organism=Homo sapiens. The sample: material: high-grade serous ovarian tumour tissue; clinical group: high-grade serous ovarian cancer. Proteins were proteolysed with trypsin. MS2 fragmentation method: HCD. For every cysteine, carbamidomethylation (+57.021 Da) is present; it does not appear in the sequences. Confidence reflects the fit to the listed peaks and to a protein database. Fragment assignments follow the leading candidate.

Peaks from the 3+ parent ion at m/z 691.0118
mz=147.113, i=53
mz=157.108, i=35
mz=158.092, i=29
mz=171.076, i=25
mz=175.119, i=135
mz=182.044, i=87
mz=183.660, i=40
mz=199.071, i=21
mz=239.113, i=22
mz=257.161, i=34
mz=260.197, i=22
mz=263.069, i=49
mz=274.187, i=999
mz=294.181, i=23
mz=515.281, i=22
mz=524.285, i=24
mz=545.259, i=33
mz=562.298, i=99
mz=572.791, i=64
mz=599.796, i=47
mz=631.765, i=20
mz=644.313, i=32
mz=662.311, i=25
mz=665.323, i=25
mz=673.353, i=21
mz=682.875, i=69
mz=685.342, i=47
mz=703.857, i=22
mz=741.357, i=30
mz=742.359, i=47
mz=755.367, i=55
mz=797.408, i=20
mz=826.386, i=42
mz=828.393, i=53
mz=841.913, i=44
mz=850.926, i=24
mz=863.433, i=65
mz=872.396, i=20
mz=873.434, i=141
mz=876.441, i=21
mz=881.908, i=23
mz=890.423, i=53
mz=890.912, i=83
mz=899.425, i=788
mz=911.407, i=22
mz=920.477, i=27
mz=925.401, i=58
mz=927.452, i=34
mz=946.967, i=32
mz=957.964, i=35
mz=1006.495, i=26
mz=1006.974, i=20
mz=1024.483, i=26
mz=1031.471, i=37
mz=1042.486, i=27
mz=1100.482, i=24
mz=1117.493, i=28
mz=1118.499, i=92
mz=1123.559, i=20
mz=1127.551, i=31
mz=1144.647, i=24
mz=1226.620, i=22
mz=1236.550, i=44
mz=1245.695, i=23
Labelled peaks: 175.119 is y1, 274.187 is y2, 665.323 is y5, 828.393 is y6, 927.452 is y7, 1042.486 is y8, 599.796 is y9^2, 755.367 is y12^2, 876.441 is y14^2, 957.964 is y15^2, 562.298 is b4, 515.281 is b8^2, 572.791 is b9^2, 703.857 is b11^2, 841.913 is b13^2, 899.425 is b14^2, 157.108 is y1-H2O, 158.092 is y1-NH3, 257.161 is y2-NH3, 1024.483 is y8-H2O, 1127.551 is b9-NH3, 1226.620 is b10-NH3, 890.423 is b14-H2O^2, 890.912 is b14-NH3^2, 685.342 is precursor-NH3^3
Shortlist:
* RYIEPVDRDVYFEDVR | confident
Mods: none; Chemical formula: C93H139N25O29; Calculated mass: 2070.0171 Da; Precursor error: -1.7 ppm; Explained intensity: 66%; Species: Homo sapiens; Neutral mass: 2070.014 Da